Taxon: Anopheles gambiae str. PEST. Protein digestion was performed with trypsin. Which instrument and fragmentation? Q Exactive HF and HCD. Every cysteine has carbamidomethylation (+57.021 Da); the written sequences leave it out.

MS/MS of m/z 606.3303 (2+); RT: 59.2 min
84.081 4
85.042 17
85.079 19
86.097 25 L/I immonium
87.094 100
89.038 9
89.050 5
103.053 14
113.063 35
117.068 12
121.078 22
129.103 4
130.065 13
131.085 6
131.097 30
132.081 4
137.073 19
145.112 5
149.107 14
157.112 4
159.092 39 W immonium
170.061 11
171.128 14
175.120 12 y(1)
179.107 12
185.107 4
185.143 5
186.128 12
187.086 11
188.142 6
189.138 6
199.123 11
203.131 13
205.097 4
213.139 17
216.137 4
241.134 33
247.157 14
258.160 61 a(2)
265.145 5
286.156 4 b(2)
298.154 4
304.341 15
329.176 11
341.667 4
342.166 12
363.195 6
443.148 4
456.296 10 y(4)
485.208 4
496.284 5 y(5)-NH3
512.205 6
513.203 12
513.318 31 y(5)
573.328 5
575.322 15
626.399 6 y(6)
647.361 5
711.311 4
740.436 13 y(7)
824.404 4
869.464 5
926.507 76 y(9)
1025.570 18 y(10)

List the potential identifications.
WVGENLGPALR
Match probability: 99%